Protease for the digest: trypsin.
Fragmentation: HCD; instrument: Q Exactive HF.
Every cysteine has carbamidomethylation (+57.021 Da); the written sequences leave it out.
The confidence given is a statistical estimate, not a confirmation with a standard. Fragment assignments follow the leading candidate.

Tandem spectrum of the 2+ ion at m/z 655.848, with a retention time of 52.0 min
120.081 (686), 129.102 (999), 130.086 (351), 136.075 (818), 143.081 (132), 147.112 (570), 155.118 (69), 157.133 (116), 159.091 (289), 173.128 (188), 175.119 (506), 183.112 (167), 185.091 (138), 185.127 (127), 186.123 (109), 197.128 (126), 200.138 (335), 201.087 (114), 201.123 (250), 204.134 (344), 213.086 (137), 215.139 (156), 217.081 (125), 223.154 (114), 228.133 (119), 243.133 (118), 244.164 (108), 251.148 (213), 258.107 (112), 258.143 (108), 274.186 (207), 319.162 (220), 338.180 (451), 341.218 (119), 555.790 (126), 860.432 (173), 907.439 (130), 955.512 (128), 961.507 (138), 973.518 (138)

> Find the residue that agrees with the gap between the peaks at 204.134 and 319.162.
Peak-to-peak difference 115.028; matches asparagine (N) with deamidation, residue mass 115.027.

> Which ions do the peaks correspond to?
129.10: y1-H2O+
147.11: y1+
338.18: b3+
130.09: y1-NH3+
204.13: y2+
201.12: b2+
319.16: y3+
173.13: a2+
860.43: y8+
183.11: b2-H2O+
973.52: y9+
955.51: y9-H2O+
555.79: y10++
186.12: y2-H2O+

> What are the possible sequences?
{"SLHLELEAVN(deam)GK": "98%"}

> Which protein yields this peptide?
Intersectin-2 (Itsn2, Q9Z0R6), residues 491 to 502 (shared; other genes: 1).

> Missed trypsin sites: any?
Zero.

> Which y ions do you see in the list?
y1, y2, y3, y8, y9 and y10.

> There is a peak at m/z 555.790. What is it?
What appears at m/z 555.790 is y10++, namely the last 10 residues (HLELEAVNGK), charge 2+.